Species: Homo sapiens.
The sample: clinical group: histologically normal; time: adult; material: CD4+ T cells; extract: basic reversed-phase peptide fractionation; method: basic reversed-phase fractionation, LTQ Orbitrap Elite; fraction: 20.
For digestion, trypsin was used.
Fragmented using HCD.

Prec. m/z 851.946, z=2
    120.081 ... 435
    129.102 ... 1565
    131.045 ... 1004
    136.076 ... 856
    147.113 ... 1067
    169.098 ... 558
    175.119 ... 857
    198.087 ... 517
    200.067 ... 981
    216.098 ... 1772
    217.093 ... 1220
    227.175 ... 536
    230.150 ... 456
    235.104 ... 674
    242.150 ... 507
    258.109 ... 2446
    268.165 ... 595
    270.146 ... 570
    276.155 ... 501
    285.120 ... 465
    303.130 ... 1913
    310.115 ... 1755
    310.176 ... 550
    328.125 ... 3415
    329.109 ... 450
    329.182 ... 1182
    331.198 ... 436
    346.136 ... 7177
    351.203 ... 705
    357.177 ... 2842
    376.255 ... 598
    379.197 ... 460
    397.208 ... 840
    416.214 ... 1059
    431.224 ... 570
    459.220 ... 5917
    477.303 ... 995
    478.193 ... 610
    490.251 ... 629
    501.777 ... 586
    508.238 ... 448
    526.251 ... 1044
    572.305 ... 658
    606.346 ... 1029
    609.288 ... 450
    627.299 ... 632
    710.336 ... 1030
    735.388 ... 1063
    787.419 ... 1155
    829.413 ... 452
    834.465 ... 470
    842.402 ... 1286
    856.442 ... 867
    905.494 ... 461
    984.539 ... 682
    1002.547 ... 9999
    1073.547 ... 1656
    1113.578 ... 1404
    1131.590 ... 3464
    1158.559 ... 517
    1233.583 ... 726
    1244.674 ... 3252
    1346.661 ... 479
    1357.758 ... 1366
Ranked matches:
* (carb)-SSQLLEPAVEETTKK, 99%
PTMs: carbamylation on the N-terminus; Calculated mass: 1701.8785 Da; Matched intensity: 67%; From protein: Protein ELYS (AHCTF1, Q8WYP5); Position in protein: 1846-1860; Order not fixed by the main ion series: S2-Q3, T13-K14
Fragment matches: y1-H2O (129.102) | b1 (131.045) | y1 (147.113) | int PA (169.098) | int SQ-H2O (198.087) | b2-H2O (200.067) | int SQ (216.098) | int LL (227.175) | int TK (230.150) | int QL (242.150) | int PAV (268.165) | b3-H2O (328.125) | b3-NH3 (329.109) | int SQL (329.182) | int TTK (331.198) | b3 (346.136) | y3 (376.255) | int EPAV (397.208) | a4 (431.224) | b4 (459.220) | y4 (477.303) | y9++ (501.777) | int PAVEE (526.251) | b5 (572.305) | y5 (606.346) | int PAVEET (627.299) | y6 (735.388) | y7 (834.465) | y8 (905.494) | y9-H2O (984.539) | y9 (1002.547) | y10-H2O (1113.578) | y10 (1131.590) | y11 (1244.674) | y12 (1357.758)